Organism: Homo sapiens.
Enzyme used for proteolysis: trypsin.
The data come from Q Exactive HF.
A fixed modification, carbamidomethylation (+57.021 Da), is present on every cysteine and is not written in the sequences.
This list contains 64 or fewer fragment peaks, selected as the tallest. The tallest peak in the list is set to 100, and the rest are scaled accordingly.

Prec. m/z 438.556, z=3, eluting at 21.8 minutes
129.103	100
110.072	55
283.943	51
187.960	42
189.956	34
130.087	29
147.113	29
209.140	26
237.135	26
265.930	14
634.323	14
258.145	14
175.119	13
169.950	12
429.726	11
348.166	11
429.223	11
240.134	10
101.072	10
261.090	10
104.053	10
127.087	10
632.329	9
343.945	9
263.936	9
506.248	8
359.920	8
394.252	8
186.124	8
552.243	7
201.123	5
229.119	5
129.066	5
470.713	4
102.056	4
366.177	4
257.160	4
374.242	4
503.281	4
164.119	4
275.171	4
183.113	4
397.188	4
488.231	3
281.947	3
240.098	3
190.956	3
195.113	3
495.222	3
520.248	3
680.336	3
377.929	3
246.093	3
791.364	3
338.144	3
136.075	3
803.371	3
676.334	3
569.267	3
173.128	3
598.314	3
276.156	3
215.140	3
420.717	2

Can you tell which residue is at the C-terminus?
Lysine [K].

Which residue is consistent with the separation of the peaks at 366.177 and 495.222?
The difference is 129.045, which corresponds to glutamate (E), residue mass 129.043.

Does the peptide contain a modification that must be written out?
Modifications to report: none.

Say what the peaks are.
y1 +K at 147.113, y2 +Q at 275.171, y3 +V at 374.242, y4 +E at 503.281, y5 +M at 634.323, b2 +HV at 237.135, b3 +E at 366.177, b4 +E at 495.222, b5 +G at 552.243, b6 +K at 680.336, b8^2 +ME at 470.713, b9^2 +V at 520.248, y1-H2O at 129.103, y1-NH3 at 130.087, y2-H2O at 257.160, y2-NH3 at 258.145, b3-H2O at 348.166, b7-H2O^2 at 397.188, a2 at 209.140, immonium Q at 101.072, immonium E at 102.056, immonium M at 104.053, immonium H at 110.072

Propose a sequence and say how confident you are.
HVEEGKMEVQK
Assignment confidence: near certain

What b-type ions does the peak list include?
b2, b3, b4, b5, b6, b8 and b9.

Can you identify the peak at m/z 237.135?
At m/z 237.135: b2, corresponding to the first 2 residues (HV), charge 1+.